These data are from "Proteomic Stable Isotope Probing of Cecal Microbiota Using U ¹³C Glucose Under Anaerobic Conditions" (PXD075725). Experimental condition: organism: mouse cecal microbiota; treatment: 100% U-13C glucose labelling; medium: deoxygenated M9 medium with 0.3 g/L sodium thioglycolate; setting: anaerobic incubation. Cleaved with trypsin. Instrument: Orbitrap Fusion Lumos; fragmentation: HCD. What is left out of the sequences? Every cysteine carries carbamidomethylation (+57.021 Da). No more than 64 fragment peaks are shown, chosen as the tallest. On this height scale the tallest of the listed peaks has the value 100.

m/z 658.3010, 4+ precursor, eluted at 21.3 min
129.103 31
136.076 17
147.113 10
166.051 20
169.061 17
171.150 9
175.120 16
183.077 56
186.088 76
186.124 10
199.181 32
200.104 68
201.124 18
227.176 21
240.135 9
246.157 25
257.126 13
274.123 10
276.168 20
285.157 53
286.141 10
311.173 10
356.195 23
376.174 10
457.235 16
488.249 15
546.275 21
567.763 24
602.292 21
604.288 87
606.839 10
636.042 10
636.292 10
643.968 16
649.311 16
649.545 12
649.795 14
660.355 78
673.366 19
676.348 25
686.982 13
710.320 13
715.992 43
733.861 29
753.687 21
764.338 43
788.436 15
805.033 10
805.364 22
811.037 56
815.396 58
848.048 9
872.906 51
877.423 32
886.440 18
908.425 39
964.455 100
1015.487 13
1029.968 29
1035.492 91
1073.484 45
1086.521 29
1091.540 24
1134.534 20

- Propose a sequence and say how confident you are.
  1. AQGDLSENADYDAARDHQAQVEAR (0.99)

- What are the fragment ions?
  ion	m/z
imm Y	136.076
y1	175.120
b2-NH3	183.077
internal-QG	186.088
b2	200.104
internal-LS	201.124
y2	246.157
b3	257.126
internal-GDL	286.141
y17(3+)	643.968
y6	673.366
y12(2+)	676.348
y18(3+)	686.982
y19(3+)	715.992
y13(2+)	733.861
y20(3+)	753.687
y22(3+)	811.037
y14(2+)	815.396
y15(2+)	872.906
y16(2+)	908.425
y18(2+)	1029.968
y9-H2O	1035.492
y19(2+)	1073.484

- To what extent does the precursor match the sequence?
  The error is -0.2 ppm, given a calculated m/z of 658.3011.